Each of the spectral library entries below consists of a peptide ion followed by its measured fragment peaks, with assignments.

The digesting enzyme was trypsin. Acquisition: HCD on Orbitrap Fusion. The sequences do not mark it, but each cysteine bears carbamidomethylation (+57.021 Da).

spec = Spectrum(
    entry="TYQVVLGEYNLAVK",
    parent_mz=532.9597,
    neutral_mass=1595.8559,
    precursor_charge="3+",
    peakList=[
    (120.081,100),
    (129.102,48,"y1-H2O"),
    (130.050,13),
    (130.065,18),
    (130.086,20,"y1-NH3"),
    (132.102,11),
    (136.076,64,"immonium Y"),
    (143.118,12),
    (147.113,29,"y1"),
    (149.045,20),
    (157.134,42),
    (159.092,30),
    (167.055,12),
    (171.113,12),
    (173.386,45),
    (175.118,17),
    (183.149,13),
    (185.128,19),
    (185.165,16),
    (187.072,16),
    (187.144,17),
    (195.117,12),
    (197.128,13),
    (200.139,18),
    (201.123,20),
    (213.159,12),
    (215.138,11),
    (221.084,27),
    (225.042,32),
    (226.118,15),
    (228.134,23),
    (233.165,16),
    (237.123,23,"a2"),
    (239.094,48),
    (246.181,17,"y2"),
    (251.067,11),
    (251.103,12),
    (265.117,15,"b2"),
    (299.062,23),
    (313.112,12),
    (332.198,11),
    (354.206,11,"y6^2"),
    (393.177,44,"b3"),
    (393.357,11),
    (413.886,12),
    (430.301,10,"y4"),
    (459.256,29),
    (492.244,37,"b4"),
    (510.776,12),
    (544.345,15,"y5"),
    (591.314,16,"b5"),
    (619.818,11),
    (622.320,32),
    (633.323,13),
    (666.531,10),
    (674.346,14),
    (698.860,11),
    (707.407,40,"y6"),
    (742.886,13),
    (882.467,25),
    (893.473,39,"y8"),
    (908.138,11),
    (916.160,11),
    (1315.598,11)
]
)
Conf.: very high